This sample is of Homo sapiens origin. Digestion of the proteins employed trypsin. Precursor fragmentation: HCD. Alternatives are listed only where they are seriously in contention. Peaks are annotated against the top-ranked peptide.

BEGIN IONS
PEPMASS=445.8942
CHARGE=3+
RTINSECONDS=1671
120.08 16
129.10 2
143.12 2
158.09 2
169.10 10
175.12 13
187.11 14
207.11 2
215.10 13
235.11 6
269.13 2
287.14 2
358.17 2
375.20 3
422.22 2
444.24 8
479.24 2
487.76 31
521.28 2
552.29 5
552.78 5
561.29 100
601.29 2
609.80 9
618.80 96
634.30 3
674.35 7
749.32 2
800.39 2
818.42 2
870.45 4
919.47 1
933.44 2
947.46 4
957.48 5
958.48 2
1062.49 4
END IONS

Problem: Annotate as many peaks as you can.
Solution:
m/z 120.08: imm. F
m/z 158.09: y(1)-NH3+
m/z 175.12: y(1)+
m/z 187.11: a(2)+
m/z 207.11: internal FS-CO
m/z 215.10: b(2)+
m/z 235.11: internal FS
m/z 287.14: y(2)-NH3+
m/z 358.17: y(3)-NH3+
m/z 375.20: y(3)+
m/z 444.24: y(8)++
m/z 479.24: y(9)-NH3++
m/z 487.76: y(9)++
m/z 552.29: y(10)-H2O++
m/z 552.78: y(10)-H2O++ iso1
m/z 561.29: y(10)++
m/z 609.80: y(11)-H2O++
m/z 618.80: y(11)++
m/z 674.35: y(6)+
m/z 870.45: y(8)-NH3+
m/z 957.48: y(9)-NH3+

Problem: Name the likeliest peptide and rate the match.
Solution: VDFSGRGELAER (0.99)

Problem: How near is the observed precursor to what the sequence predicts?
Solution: +2.2 ppm, based on a calculated m/z of 445.8932.

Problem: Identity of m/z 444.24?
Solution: m/z: 444.24 | Ion: y(8)++ | Description: the last 8 residues (GRGELAER), charge 2+